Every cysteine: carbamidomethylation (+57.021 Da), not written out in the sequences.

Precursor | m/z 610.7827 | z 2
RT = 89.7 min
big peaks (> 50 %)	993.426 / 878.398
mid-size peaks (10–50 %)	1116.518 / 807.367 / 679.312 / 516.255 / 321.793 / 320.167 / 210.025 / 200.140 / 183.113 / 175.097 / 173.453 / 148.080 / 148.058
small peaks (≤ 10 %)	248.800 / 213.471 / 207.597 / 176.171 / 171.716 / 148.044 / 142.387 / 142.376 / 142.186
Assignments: 516.26: y(4), 679.31: y(5) +Y, 807.37: y(6) +Q, 878.40: y(7) +A, 993.43: y(8) +D, 200.14: a(2)
Peptide: NLDAQYEMAR[+10.0083], 99%
Mods: a heavy SILAC label on R10 | Chemical formula: C44[13C]6H79N11[15N]4O18S | Theoretical neutral mass: 1219.5531 Da | Precursor error: -1.8 ppm | Intensity explained: 52% | Cleavages seen: 5 of 9 | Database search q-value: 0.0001 | Taxon: Homo sapiens | Stretches of unproven order: N1-L2, E7-R10

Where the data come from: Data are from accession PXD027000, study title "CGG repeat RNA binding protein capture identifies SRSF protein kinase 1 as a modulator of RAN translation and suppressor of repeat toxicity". In terms of species, the sample is from Homo sapiens. Protease for the digest: trypsin. The fragmentation method was HCD, and the measurements were made on Orbitrap Fusion.